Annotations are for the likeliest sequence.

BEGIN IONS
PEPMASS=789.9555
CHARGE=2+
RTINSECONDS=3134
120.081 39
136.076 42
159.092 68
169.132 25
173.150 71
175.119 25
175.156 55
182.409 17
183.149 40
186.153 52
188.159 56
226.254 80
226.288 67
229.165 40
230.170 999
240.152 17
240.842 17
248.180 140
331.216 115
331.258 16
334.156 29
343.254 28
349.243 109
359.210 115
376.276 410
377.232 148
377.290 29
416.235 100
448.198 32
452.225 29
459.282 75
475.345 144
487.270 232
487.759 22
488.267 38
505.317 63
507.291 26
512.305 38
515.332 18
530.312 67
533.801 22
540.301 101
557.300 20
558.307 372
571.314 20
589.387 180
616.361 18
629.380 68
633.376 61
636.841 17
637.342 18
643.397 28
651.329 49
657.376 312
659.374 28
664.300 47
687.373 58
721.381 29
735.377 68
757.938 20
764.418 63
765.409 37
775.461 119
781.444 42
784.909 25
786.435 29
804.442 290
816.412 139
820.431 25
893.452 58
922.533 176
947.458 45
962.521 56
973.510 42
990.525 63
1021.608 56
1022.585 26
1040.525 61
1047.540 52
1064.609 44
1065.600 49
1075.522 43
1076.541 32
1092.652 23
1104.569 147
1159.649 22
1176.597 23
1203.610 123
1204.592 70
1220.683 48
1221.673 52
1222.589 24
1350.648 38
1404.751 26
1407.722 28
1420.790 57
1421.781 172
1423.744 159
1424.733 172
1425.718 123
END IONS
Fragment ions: 120.081 = Imm-F, 159.092 = Imm-W, 230.170 = tag ion, 331.216 = a1, 359.210 = b1, 376.276 = y1, 416.235 = b2, 448.198 = internal-FWN, 459.282 = a3, 475.345 = y2, 487.270 = b3, 530.312 = a4, 540.301 = b4-H2O, 558.307 = b4, 589.387 = y3, 629.380 = a5, 657.376 = b5, 775.461 = y4, 781.444 = parent-NH3++, 786.435 = b6-H2O, 804.442 = b6, 922.533 = y5, 990.525 = b7, 1021.608 = y6, 1092.652 = y7, 1104.569 = b8, 1220.683 = y9
Ranked matches:
  [+229.1629]-EGAAVFWNVK[+229.1629] (confident, 99%)
Modifications: a TMT 6/10/11-plex tag on the N-terminus and a TMT 6/10/11-plex tag on K10; Monoisotopic mass: 1577.8972 Da; Share of listed intensity explained: 54%; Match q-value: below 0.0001; Organism: Homo sapiens; Residues the ladder does not order: none

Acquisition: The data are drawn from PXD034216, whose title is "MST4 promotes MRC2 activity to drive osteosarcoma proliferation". The sample originates from Homo sapiens. Cell pellets lysed in SDT buffer, FASP trypsin digestion, TMT 6-plex labelling, high-pH reverse-phase fractionation, nanoLC C18 separation, Orbitrap data-dependent top10 HCD acquisition in positive mode. Recorded for this sample: strain: SaOS-2; material: osteosarcoma cells; tmt mix: MST4 overexpression and empty vector control, three replicates each. Cleaved with trypsin. The measurements used Orbitrap Fusion as the mass spectrometer and HCD for fragmentation.